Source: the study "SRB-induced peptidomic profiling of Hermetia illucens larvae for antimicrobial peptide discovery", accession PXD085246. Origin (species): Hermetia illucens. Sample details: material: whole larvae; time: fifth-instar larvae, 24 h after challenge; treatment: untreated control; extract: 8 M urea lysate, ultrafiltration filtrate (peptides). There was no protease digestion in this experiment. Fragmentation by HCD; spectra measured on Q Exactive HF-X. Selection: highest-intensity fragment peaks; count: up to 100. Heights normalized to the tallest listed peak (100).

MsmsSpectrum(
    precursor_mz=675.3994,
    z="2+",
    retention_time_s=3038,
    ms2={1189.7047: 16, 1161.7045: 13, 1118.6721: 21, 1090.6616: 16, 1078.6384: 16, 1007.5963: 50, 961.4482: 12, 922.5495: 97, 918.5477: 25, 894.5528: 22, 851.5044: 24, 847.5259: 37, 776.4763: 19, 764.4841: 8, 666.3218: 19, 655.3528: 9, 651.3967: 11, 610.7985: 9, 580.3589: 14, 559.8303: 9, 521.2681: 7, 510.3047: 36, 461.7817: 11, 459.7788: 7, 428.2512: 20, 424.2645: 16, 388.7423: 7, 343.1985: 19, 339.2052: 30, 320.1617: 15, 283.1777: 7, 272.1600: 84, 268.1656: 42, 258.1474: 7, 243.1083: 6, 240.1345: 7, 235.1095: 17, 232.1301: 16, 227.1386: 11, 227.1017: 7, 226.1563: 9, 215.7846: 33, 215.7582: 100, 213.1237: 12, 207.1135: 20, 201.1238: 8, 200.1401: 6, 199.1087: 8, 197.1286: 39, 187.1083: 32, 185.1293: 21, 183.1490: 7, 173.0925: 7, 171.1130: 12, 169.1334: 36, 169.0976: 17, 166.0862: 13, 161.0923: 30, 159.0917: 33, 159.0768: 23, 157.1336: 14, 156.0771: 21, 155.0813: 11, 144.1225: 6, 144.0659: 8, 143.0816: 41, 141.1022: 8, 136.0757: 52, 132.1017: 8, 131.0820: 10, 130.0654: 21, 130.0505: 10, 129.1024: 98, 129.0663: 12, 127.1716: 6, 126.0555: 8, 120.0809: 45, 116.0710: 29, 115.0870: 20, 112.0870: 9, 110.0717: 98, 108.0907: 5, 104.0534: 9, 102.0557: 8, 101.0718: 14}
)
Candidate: SAIAPARLAAPVAAA
Chance of being right: 99%
Alternatives: none
Mods: none; Theoretical neutral mass: 1348.7827 Da; Mass error: +1.2 ppm; Intensity explained: 35%; Backbone bonds with an ion: 8 of 14; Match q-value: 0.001; Protein match: Calphotin-like (HERILL_LOCUS5707, A0A7R8UL47); Location: 249-263; Observed mass: 1348.784 Da
Ion assignments: 112.09 is Imm-R-NH3, 131.08 is a2, 143.08 is y2-H2O, 159.08 is b2, 161.09 is y2, 232.13 is y3, 240.13 is int(APA), 268.17 is int(APV), 272.16 is b3, 339.21 is int(AAPV), 343.20 is b4, 428.25 is y5, 461.78 is b10^2+, 510.30 is b11^2+, 580.36 is int(PARLAA), 851.50 is b9, 894.55 is a10, 922.55 is b10, 1007.60 is y11, 1078.64 is y12, 1118.67 is b12, 1161.70 is a13, 1189.70 is b13